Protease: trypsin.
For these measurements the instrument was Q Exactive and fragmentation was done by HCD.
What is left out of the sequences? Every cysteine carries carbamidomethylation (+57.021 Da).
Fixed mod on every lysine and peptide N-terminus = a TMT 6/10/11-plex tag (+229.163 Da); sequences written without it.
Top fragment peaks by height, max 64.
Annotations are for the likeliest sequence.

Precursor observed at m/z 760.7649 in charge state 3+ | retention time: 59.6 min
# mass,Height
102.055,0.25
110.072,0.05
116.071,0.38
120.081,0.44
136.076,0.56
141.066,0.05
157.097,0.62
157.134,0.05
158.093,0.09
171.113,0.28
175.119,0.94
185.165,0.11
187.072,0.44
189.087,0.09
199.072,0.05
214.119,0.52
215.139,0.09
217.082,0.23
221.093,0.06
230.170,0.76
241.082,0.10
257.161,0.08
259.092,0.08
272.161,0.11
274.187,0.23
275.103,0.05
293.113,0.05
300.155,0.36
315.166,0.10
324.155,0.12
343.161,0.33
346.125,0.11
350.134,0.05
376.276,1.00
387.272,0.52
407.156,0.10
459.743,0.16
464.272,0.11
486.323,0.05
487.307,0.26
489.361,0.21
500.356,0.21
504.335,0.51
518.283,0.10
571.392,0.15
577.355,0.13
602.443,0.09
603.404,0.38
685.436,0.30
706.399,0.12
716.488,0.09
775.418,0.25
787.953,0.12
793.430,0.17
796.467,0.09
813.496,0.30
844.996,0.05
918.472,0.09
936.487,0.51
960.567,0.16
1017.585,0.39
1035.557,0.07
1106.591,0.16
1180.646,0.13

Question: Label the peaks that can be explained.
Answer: 376.276 = y1 +K; 504.335 = y2 +Q; 603.404 = y3 +V; 716.488 = y4 +L; 787.953 = y12^2; 464.272 = b2 +AY; 577.355 = b3 +L; 706.399 = b4 +E; 793.430 = b5 +S; 936.487 = b6 +E[Methyl]; 1035.557 = b7 +V; 1106.591 = b8 +A; 486.323 = y2-18; 487.307 = y2-17; 775.418 = b5-18; 918.472 = b6-18; 272.161 = AIS internal; 346.125 = SEE internal; 102.055 = E immonium; 136.076 = Y immonium; 230.170 = intact tag

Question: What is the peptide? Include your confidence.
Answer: AYLESE[Methyl]VAISEELVQK [90%]

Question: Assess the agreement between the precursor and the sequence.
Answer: Theoretical m/z = 760.7628, thus error = +2.7 ppm.